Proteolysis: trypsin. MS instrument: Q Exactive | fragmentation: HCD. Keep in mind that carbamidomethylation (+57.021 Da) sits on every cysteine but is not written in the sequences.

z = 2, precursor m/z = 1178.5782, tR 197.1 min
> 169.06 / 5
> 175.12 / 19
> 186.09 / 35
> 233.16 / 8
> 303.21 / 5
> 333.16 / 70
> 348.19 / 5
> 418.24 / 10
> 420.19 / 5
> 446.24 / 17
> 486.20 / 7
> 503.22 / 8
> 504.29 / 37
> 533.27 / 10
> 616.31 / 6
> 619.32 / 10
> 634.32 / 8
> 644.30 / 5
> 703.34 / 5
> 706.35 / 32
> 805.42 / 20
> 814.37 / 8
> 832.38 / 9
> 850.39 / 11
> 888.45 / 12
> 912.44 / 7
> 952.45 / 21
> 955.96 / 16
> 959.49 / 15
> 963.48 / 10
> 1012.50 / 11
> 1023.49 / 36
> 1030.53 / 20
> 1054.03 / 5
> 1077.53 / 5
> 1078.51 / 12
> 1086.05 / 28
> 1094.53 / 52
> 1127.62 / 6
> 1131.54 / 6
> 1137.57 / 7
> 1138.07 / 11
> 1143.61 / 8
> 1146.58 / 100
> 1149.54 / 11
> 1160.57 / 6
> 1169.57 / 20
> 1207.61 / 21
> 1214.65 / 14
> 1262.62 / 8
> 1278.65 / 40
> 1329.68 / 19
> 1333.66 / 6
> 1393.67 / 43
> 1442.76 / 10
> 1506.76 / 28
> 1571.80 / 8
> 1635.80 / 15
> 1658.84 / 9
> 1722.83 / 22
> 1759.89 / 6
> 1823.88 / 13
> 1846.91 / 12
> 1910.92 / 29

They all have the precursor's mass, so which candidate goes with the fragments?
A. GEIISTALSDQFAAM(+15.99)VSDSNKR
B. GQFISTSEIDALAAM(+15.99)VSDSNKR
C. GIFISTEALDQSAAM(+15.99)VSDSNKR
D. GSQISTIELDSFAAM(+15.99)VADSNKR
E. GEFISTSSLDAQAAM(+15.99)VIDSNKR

B

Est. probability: 99%
Annotated peaks:
m/z 169.06: b2-NH3
m/z 175.12: y1
m/z 186.09: b2
m/z 303.21: y2
m/z 333.16: b3
m/z 348.19: int(FIS)
m/z 418.24: a4
m/z 446.24: b4
m/z 504.29: y4
m/z 533.27: b5
m/z 616.31: b6-H2O
m/z 619.32: y5
m/z 634.32: b6
m/z 703.34: b7-H2O
m/z 706.35: y6
m/z 805.42: y7
m/z 832.38: b8-H2O
m/z 850.39: b8
m/z 888.45: y8-CH4SO
m/z 912.44: y17(2+)
m/z 952.45: y8
m/z 955.96: y18(2+)
m/z 959.49: y9-CH4SO
m/z 963.48: b9
m/z 1012.50: y19(2+)
m/z 1023.49: y9
m/z 1030.53: y10-CH4SO
m/z 1077.53: y20-NH3(2+)
m/z 1078.51: b10
m/z 1094.53: y10
m/z 1131.54: b11-H2O
m/z 1143.61: y11-CH4SO
m/z 1146.58: prec-CH4SO(2+)
m/z 1149.54: b11
m/z 1169.57: prec-H2O(2+)
m/z 1207.61: y11
m/z 1214.65: y12-CH4SO
m/z 1262.62: b12
m/z 1278.65: y12
m/z 1329.68: y13-CH4SO
m/z 1333.66: b13
m/z 1393.67: y13
m/z 1442.76: y14-CH4SO
m/z 1506.76: y14
m/z 1571.80: y15-CH4SO
m/z 1635.80: y15
m/z 1658.84: y16-CH4SO
m/z 1722.83: y16
m/z 1759.89: y17-CH4SO
m/z 1823.88: y17
m/z 1846.91: y18-CH4SO
m/z 1910.92: y18